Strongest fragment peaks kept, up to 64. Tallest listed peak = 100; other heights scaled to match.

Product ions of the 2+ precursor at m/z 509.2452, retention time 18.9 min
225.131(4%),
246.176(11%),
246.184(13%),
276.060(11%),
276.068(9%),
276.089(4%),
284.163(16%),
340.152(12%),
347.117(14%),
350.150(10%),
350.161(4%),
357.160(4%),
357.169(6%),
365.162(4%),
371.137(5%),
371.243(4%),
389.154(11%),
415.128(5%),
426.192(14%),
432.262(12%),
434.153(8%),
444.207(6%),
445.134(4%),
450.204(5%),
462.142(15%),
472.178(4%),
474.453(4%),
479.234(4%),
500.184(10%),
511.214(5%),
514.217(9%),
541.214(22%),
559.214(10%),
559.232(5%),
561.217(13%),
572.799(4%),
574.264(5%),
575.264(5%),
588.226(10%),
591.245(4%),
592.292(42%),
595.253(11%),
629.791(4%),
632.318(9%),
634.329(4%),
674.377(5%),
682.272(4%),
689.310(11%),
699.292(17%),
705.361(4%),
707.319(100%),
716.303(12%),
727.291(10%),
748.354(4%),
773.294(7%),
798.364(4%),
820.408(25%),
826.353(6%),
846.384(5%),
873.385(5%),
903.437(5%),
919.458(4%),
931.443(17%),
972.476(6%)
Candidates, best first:
1. NT[-18.0106]LDC[+57.0215]WVK (90%)
Intensity explained: 39%
Backbone bonds with an ion: 6 of 7
Order not fixed by the main ion series: V7-K8
Annotated peaks: {"y2": 246.184, "b4": 426.192, "y3": 432.262, "internal DC[+57.0215]W": 462.142, "internal DC[+57.0215]WV": 561.217, "y4-NH3": 575.264, "y4": 592.292, "y5-H2O": 689.310, "y5": 707.319, "y6": 820.408, "y7": 903.437}

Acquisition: Protease: trypsin. Instrument used: timsTOF Pro.